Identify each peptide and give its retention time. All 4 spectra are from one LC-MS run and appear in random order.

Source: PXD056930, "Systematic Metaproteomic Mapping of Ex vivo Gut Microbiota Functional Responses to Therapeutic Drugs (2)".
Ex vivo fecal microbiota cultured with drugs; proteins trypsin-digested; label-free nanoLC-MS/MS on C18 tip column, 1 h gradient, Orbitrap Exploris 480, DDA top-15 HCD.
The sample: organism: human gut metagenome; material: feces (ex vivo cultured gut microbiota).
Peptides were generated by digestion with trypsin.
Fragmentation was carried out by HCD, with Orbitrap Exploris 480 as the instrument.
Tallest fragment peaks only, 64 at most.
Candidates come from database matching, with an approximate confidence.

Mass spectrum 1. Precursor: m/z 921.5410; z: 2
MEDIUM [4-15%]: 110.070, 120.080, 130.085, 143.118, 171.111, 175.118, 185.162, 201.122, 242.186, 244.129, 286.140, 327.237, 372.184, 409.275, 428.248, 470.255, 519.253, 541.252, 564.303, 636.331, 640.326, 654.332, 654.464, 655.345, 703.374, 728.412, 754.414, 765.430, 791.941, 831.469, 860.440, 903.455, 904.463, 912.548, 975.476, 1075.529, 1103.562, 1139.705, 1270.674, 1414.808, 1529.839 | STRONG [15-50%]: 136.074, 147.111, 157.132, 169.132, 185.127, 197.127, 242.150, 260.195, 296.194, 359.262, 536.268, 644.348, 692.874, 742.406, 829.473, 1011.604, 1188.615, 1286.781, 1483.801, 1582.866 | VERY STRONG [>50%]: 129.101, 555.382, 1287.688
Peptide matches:
1. AIKDGAFKDEIVPVVIK (0.99)
Marked peaks: 129.101 is y1-H2O+; 1287.688 is b12+; 555.382 is y5+; 147.111 is y1+; 260.195 is y2+; 197.127 is int VP; 296.194 is b3-NH3+; 157.132 is a2+; 359.262 is y3+; 742.406 is b14++; 829.473 is y15++; 1188.615 is b11+; 1582.866 is b15+; 185.127 is b2+; 169.132 is int VP-CO; 692.874 is b13++; 1483.801 is b14+; 1286.781 is y11+; 644.348 is b12++; 1011.604 is y9+; 428.248 is b4+; 1414.808 is y13+; 1529.839 is y14+; 130.085 is y1-NH3+; 1139.705 is y10+; 120.080 is imm F; 791.941 is b15++; 1075.529 is b10+; 409.275 is int IVPV; 703.374 is b7+; 244.129 is int KD; 242.186 is y2-H2O+; 372.184 is int KDGA; 831.469 is b8+; 1270.674 is b12-NH3+; 765.430 is y14++
Recorded at 36.6 min

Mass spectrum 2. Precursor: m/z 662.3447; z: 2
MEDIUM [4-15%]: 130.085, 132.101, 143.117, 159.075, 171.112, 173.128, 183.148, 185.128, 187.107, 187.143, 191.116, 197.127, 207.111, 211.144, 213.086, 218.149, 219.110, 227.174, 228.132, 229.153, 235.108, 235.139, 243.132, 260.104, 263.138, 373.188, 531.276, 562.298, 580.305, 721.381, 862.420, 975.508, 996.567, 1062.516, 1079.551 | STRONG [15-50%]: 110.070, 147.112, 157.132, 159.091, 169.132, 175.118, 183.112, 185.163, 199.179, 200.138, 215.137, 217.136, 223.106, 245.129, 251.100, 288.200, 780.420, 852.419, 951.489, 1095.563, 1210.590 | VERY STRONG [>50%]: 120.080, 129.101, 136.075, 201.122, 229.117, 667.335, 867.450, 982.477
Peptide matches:
1. LDLDSLSYELR (0.99)
Marked peaks: 136.075 is imm Y; 982.477 is y8+; 229.117 is b2+; 867.450 is y7+; 201.122 is a2+; 667.335 is y5+; 1095.563 is y9+; 175.118 is y1+; 1210.590 is y10+; 780.420 is y6+; 288.200 is y2+; 580.305 is y4+; 562.298 is y4-H2O+
Recorded at 46.1 min

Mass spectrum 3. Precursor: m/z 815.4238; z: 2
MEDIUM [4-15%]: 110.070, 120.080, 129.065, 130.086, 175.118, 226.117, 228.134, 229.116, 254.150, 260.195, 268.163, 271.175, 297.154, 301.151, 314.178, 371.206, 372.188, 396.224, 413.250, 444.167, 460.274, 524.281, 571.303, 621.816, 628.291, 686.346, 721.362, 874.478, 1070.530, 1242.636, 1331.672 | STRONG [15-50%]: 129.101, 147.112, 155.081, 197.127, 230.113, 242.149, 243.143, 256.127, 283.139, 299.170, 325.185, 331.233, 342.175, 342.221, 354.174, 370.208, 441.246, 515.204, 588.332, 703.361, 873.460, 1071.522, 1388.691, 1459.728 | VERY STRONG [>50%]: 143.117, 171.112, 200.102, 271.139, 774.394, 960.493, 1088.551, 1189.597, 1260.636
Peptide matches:
1. AVAGAATQSVADQEAIK (0.99)
Marked peaks: 1189.597 is y11+; 960.493 is y9+; 171.112 is b2+; 143.117 is a2+; 774.394 is y7+; 271.139 is int AGAA; 1260.636 is y12+; 200.102 is int AGA; 1088.551 is y10+; 370.208 is b5+; 299.170 is b4+; 873.460 is y8+; 129.101 is y1-H2O+; 588.332 is y5+; 1071.522 is y10-NH3+; 147.112 is y1+; 1388.691 is y14+; 703.361 is y6+; 1459.728 is y15+; 242.149 is b3+; 230.113 is int TQ; 331.233 is y3+; 441.246 is b6+; 283.139 is int ATQ-H2O; 1331.672 is y13+; 129.065 is int AG; 260.195 is y2+; 413.250 is a6+; 524.281 is b7-H2O+; 228.134 is int VAG; 571.303 is y5-NH3+; 460.274 is y4+; 621.816 is y12-H2O++; 130.086 is y1-NH3+; 721.362 is y15-H2O++; 444.167 is int ADQE; 271.175 is a4+; 372.188 is int AATQ; 301.151 is int ATQ; 1242.636 is y12-H2O+
Recorded at 21.4 min

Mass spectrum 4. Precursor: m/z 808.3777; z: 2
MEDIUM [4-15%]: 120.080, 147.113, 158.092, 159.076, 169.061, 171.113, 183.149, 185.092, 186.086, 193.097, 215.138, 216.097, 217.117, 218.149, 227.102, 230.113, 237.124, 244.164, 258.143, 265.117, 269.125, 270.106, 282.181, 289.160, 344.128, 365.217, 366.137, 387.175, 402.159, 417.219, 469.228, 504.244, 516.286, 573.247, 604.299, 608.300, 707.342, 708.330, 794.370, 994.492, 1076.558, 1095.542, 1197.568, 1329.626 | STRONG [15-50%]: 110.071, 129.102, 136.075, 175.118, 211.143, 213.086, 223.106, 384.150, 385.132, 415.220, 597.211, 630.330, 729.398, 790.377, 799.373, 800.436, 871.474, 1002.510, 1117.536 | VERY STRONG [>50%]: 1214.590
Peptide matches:
1. QGTDPDMAAVNVQNR (0.99)
Marked peaks: 1214.590 is y11+; 800.436 is y7+; 871.474 is y8+; 1002.510 is y9+; 384.150 is b4-H2O+; 630.330 is y5+; 213.086 is int DP; 175.118 is y1+; 729.398 is y6+; 597.211 is b6-NH3+; 1117.536 is y10+; 799.373 is p-H2O++; 385.132 is b4-NH3+; 402.159 is b4+; 186.086 is b2+; 270.106 is b3-NH3+; 1329.626 is y12+; 269.125 is b3-H2O+; 417.219 is y3+; 289.160 is y2+; 344.128 is int PDM; 169.061 is b2-NH3+; 185.092 is int DP-CO; 158.092 is a2+; 1197.568 is y11-NH3+; 171.113 is int AV; 516.286 is y4+; 159.076 is int GT
Recorded at 22.1 min